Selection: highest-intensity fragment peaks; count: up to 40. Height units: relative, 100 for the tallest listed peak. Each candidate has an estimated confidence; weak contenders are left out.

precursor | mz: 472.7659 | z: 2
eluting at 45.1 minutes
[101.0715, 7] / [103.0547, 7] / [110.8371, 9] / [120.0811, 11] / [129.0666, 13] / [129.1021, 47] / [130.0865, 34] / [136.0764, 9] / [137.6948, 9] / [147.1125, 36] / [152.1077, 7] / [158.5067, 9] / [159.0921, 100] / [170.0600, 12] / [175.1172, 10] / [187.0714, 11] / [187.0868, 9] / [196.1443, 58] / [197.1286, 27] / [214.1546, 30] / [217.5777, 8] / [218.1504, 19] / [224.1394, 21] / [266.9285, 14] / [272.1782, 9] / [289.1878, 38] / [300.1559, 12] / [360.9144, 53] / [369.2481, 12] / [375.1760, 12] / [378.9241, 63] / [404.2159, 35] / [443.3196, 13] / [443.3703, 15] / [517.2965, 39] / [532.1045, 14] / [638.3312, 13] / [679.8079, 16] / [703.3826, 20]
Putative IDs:
1) QLWIDAAK | high
Formula: C44H69N11O12
Calculated mass: 943.5127 Da
Precursor error: +4.8 ppm
Explained intensity: 53%
Bonds covered: 6 of 7
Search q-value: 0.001
Protein match: CTP synthase (pyrG, A0AA87NRH1)
Measured neutral mass: 943.517 Da
Annotation:
y1: 147.1125
y2: 218.1504
y3: 289.1878
y4: 404.2159
y5: 517.2965
y6: 703.3826
y1-H2O: 129.1021
y1-NH3: 130.0865
b2-H2O: 224.1394
b5-H2O: 638.3312
a1: 101.0715
a2: 214.1546
int DA: 187.0714
int IDA: 300.1559
immonium W: 159.0921

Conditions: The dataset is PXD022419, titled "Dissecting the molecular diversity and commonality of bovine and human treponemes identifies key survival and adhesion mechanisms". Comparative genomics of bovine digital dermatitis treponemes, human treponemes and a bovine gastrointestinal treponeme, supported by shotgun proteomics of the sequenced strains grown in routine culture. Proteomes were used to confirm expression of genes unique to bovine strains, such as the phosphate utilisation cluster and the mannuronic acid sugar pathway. The sample: material: cell pellet. Protein cleavage by trypsin. These spectra were measured on Q Exactive.